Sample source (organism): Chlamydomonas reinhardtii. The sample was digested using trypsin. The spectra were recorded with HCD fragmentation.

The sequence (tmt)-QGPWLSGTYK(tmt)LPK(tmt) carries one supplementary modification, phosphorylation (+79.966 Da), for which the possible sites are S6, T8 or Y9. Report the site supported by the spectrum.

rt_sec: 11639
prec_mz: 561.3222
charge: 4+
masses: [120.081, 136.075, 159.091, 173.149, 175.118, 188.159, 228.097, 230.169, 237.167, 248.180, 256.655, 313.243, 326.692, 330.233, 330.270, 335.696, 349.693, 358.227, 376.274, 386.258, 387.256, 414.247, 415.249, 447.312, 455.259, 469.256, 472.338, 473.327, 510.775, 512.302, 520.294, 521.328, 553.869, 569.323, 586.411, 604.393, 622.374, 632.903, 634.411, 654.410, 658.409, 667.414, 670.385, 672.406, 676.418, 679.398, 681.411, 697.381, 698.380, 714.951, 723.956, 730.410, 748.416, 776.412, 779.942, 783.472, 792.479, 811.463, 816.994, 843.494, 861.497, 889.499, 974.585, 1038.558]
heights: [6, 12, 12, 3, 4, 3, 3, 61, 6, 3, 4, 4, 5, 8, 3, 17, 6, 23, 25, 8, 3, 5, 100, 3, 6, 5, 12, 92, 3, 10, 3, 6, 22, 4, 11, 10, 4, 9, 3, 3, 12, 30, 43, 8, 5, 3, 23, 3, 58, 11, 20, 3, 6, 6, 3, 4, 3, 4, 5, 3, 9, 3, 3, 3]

Checked against y6²⁺ at 604.393 and y7²⁺ at 632.903: S6 fits, no fit for T8. With the modification on S6 there is a fit to y5²⁺ at 553.869, y6²⁺ at 604.393 and y7²⁺ at 632.903; with it on Y9 there is not. It sits on S6: (tmt)-QGPWLS(ph)GTYK(tmt)LPK(tmt).

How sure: 0.99
Assigned peaks: b2 = 415.249, y2 = 473.327, cleaved tag = 230.169, b4 = 698.380, a4 = 670.385, y8-H3PO4²⁺ = 667.414, y1 = 376.274, b1 = 358.227, y5²⁺ = 553.869, y9-H3PO4²⁺ = 723.956, y4²⁺ = 472.338, immonium W = 159.091, immonium Y = 136.075, y3 = 586.411, b3 = 512.302, y6²⁺ = 604.393, y7²⁺ = 632.903, a1 = 330.233, y2²⁺ = 237.167, int YK(tmt) = 521.328, y10-H3PO4²⁺ = 816.994, b5 = 811.463, int TYK(tmt) = 622.374, a5 = 783.472, b10-H3PO4²⁺ = 779.942, a2 = 387.256, int YK(tmt)L = 634.411, int GTYK(tmt) = 679.398, b8-H3PO4 = 1038.558